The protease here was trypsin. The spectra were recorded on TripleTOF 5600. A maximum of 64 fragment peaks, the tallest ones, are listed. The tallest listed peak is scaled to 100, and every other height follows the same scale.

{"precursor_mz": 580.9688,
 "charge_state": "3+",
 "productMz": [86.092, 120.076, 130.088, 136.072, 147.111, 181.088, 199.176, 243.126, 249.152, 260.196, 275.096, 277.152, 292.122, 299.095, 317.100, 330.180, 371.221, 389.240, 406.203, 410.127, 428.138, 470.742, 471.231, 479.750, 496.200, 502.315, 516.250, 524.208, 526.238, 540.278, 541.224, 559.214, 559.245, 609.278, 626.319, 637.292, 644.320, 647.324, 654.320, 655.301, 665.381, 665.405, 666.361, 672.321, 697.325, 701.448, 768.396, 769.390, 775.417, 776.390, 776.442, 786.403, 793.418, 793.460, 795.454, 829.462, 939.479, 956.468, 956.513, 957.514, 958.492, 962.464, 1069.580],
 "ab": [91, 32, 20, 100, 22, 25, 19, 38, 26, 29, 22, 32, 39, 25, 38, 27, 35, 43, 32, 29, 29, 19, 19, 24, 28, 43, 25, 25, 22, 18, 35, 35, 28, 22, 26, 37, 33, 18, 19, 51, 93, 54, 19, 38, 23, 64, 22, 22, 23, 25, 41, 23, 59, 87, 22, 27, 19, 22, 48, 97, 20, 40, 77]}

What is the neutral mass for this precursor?
1739.885 Da, i.e. (m/z − 1.00728) × 3.

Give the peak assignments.
130.088 [y1-17], 147.111 [y1], 260.196 [y2], 389.240 [y3], 502.315 [y4], 541.224 [b5-18], 559.245 [b5], 644.320 [a6], 654.320 [b6-18], 655.301 [b6-17], 665.381 [y5], 672.321 [b6], 793.460 [y6], 939.479 [y7-17], 956.513 [y7], 1069.580 [y8]

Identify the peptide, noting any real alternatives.
IEDNSLLYQYLEIK
Estimated probability: 99%

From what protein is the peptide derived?
Glomulin (GLMN, Q92990), residues 346 to 359.

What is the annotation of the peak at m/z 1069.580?
Assignment for m/z 1069.580: y8, i.e. the last 8 residues (LYQYLEIK), charge 1+.

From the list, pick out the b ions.
b5 and b6.